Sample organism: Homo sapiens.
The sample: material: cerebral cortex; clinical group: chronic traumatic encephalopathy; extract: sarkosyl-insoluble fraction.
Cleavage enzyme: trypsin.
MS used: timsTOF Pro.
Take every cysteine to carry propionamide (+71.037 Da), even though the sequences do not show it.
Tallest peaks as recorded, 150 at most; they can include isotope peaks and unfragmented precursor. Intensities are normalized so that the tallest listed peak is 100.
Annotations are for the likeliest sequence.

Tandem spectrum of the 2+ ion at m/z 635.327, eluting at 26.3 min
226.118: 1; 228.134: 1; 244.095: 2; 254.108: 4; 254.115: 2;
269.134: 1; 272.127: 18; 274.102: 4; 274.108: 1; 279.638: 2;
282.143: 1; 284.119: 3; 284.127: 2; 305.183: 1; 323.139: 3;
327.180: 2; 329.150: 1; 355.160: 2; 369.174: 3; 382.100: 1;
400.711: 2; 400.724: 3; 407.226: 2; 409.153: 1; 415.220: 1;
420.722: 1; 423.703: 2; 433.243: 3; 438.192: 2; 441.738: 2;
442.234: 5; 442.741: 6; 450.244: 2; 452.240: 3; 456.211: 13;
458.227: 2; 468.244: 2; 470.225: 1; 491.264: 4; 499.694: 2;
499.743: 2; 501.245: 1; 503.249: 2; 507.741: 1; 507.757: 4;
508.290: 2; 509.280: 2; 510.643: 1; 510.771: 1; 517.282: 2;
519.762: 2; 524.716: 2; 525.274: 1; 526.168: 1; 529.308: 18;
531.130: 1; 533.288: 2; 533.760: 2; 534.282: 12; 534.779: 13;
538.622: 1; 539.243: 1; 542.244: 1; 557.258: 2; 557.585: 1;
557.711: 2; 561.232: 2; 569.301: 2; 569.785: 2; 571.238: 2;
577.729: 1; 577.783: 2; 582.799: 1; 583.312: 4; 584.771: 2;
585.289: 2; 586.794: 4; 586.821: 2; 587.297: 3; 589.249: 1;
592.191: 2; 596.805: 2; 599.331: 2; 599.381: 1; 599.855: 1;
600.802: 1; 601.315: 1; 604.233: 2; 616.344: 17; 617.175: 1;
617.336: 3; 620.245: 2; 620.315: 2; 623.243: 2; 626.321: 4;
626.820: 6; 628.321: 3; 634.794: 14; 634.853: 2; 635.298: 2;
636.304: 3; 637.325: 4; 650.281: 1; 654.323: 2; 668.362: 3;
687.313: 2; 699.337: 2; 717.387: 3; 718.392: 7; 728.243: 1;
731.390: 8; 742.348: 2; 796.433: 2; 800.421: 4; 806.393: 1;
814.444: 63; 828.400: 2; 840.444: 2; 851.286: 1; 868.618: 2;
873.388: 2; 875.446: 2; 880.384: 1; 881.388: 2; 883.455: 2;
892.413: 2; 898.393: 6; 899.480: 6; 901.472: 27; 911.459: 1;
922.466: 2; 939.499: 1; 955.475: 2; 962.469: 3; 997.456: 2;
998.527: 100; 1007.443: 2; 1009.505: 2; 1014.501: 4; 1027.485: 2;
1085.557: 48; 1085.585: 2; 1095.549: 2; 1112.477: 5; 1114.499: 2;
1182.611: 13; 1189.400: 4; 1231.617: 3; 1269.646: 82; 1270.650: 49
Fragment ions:
529.31,y5
616.34,y6
717.39,y7
814.44,y8
901.47,y9
998.53,y10
1085.56,y11
1182.61,y12
272.13,b3
369.17,b4
456.21,b5
1095.55,b12
796.43,y8-H2O
883.46,y9-H2O
442.23,y9-H2O(2+)
534.28,y11-H2O(2+)
534.78,y11-NH3(2+)
582.80,y12-H2O(2+)
254.12,b3-H2O
438.19,b5-H2O
626.32,precursor-H2O(2+)
626.82,precursor-NH3(2+)
1269.65,precursor
282.14,int PSP
470.23,int PSPTS
1270.65,precursor+i
Best hit: SPSPSPTSPGSLR
Match confidence: high, 99%
Calculated monoisotopic mass: 1268.6361 Da; Cleavages seen: 9 of 12; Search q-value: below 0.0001; Measured neutral mass: 1268.639 Da